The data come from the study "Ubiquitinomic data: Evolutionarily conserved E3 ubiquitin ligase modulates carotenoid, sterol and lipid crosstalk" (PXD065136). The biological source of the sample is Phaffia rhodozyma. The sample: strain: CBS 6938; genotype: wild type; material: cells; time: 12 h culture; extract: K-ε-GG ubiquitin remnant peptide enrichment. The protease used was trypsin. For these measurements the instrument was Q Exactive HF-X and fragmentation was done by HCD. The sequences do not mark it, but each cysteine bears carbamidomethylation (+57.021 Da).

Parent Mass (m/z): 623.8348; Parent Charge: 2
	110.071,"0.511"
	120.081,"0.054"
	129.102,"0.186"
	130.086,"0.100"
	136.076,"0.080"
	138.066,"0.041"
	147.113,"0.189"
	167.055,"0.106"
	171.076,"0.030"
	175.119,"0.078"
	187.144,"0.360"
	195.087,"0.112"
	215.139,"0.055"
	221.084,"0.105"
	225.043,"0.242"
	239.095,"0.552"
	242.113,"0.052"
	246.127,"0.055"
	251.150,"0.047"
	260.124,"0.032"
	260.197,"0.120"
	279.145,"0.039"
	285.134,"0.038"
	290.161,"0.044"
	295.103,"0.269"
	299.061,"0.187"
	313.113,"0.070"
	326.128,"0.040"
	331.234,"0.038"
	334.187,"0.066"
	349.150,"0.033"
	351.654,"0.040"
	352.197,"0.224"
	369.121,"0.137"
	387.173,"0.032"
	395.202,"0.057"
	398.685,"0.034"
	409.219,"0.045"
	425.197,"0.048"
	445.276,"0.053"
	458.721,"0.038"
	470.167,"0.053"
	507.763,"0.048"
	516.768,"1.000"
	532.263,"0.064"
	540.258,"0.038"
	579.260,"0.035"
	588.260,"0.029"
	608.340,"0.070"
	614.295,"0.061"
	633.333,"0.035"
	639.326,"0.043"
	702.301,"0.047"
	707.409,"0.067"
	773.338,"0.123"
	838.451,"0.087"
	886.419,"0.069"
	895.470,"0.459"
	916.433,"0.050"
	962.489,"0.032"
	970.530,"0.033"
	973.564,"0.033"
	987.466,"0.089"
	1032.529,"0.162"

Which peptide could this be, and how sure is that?
TIHGMVYNALK (very high)

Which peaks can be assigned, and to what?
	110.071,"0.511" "imm. H"
	120.081,"0.054" "?"
	129.102,"0.186" "y1-H2O"
	130.086,"0.100" "y1-NH3"
	136.076,"0.080" "imm. Y"
	138.066,"0.041" "?"
	147.113,"0.189" "y1"
	167.055,"0.106" "?"
	171.076,"0.030" "?"
	175.119,"0.078" "?"
	187.144,"0.360" "a2"
	195.087,"0.112" "HG internal"
	215.139,"0.055" "b2"
	221.084,"0.105" "?"
	225.043,"0.242" "?"
	239.095,"0.552" "?"
	242.113,"0.052" "?"
	246.127,"0.055" "?"
	251.150,"0.047" "IH internal"
	260.124,"0.032" "?"
	260.197,"0.120" "y2"
	279.145,"0.039" "?"
	285.134,"0.038" "?"
	290.161,"0.044" "?"
	295.103,"0.269" "?"
	299.061,"0.187" "?"
	313.113,"0.070" "?"
	326.128,"0.040" "HGM internal"
	331.234,"0.038" "y3"
	334.187,"0.066" "b3-H2O"
	349.150,"0.033" "YNA internal"
	351.654,"0.040" "?"
	352.197,"0.224" "b3"
	369.121,"0.137" "?"
	387.173,"0.032" "?"
	395.202,"0.057" "?"
	398.685,"0.034" "?"
	409.219,"0.045" "b4"
	425.197,"0.048" "HGMV internal"
	445.276,"0.053" "y4"
	458.721,"0.038" "b8++"
	470.167,"0.053" "?"
	507.763,"0.048" "?"
	516.768,"1.000" "y9++"
	532.263,"0.064" "?"
	540.258,"0.038" "b5"
	579.260,"0.035" "?"
	588.260,"0.029" "?"
	608.340,"0.070" "y5"
	614.295,"0.061" "?"
	633.333,"0.035" "?"
	639.326,"0.043" "b6"
	702.301,"0.047" "?"
	707.409,"0.067" "y6"
	773.338,"0.123" "?"
	838.451,"0.087" "y7"
	886.419,"0.069" "?"
	895.470,"0.459" "y8"
	916.433,"0.050" "b8"
	962.489,"0.032" "?"
	970.530,"0.033" "?"
	973.564,"0.033" "?"
	987.466,"0.089" "b9"
	1032.529,"0.162" "y9"

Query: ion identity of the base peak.
Identity of m/z 516.768: y9++ - the last 9 residues (HGMVYNALK), charge 2+.

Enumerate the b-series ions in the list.
b2, b3, b4, b5, b6, b8 and b9.

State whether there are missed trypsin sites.
Count: 0.

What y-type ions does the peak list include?
y1, y2, y3, y4, y5, y6, y7, y8 and y9.